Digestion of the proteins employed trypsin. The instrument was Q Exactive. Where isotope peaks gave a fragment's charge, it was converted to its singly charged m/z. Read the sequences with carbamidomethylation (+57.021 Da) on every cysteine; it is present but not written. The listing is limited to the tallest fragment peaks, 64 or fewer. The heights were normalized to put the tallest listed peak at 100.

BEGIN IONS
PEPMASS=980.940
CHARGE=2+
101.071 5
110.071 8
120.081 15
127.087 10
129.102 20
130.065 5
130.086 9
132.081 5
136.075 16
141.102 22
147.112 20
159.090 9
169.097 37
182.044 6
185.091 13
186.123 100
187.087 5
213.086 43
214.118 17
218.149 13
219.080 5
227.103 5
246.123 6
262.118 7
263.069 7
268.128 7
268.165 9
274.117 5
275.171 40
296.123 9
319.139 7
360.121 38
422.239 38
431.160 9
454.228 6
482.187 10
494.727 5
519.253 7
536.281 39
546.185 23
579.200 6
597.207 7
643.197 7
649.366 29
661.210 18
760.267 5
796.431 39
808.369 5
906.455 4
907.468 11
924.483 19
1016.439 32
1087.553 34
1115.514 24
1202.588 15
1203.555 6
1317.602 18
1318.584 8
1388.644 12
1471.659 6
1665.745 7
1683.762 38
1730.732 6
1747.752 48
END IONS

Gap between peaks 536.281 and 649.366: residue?
Taking the difference yields 113.085, in agreement with leucine or isoleucine (L/I), residue mass 113.084.

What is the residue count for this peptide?
Residue count: 17.

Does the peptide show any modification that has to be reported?
Yes, this peptide has oxidation on M5.

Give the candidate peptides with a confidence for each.
NVPDM[+15.9949]ADDYQFLNFGAK - near certain

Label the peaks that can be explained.
imm(Q)	101.071
imm(F)	120.081
y1-H2O	129.102
y1-NH3	130.086
imm(Y)	136.075
y1	147.112
PD-CO internal	185.091
a2	186.123
PD internal	213.086
b2	214.118
y2	218.149
M[+15.9949]A internal	219.080
NF internal	262.118
DM[+15.9949] internal	263.069
y3	275.171
NFG internal	319.139
PDM[+15.9949] internal	360.121
y4	422.239
PDM[+15.9949]A internal	431.160
y5-NH3	519.253
y5	536.281
PDM[+15.9949]AD internal	546.185
y6	649.366
PDM[+15.9949]ADD internal	661.210
y7	796.431
y8-NH3	907.468
y8	924.483
y9	1087.553
y10	1202.588
y11	1317.602
y12	1388.644
y15-CH4SO	1683.762
y15-NH3	1730.732
y15	1747.752